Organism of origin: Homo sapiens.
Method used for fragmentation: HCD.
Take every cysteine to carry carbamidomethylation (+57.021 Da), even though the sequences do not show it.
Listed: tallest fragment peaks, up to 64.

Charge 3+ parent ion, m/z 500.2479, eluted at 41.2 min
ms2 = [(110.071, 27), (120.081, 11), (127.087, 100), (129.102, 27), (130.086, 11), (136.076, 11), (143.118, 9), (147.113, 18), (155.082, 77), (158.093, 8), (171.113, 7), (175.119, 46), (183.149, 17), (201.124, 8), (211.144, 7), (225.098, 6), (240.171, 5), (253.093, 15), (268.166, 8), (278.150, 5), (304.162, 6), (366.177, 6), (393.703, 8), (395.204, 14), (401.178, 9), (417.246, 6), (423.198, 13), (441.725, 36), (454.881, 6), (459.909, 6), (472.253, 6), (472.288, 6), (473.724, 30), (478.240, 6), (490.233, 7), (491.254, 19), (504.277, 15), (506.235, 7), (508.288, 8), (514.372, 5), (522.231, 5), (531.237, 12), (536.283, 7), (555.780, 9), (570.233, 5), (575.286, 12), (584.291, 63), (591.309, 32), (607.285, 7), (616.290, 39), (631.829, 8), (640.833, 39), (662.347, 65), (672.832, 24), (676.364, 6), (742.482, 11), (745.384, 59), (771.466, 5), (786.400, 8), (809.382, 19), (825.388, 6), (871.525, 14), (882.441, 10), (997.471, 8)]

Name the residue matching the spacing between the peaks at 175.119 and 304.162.
For a gap of 129.043, the match is glutamate (E), with residue mass 129.043.

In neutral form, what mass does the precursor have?
The calculation (m/z − 1.00728) × 3 returns 1497.722 Da.

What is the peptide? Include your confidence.
GPLGLDHM(ox)ASSIER
Probability correct: 99%

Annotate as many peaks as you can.
175.12: y1+
304.16: y2+
417.25: y3+
504.28: y4+
591.31: y5+
662.35: y6+
809.38: y7+
473.72: y8++
531.24: y9++
616.29: y11++
672.83: y12++
155.08: b2+
268.17: b3+
158.09: y1-NH3+
745.38: y7-CH4SO+
882.44: y8-CH4SO+
441.73: y8-CH4SO++
997.47: y9-CH4SO+
522.23: y9-H2O++
584.29: y11-CH4SO++
607.29: y11-H2O++
640.83: y12-CH4SO++
127.09: a2+
240.17: a3+
143.12: int. LG-CO
171.11: int. LG
183.15: int. PL-CO
201.12: int. SI
211.14: int. PL
225.10: int. DH-CO
253.09: int. DH
366.18: int. LDH
423.20: int. GLDH
110.07: imm H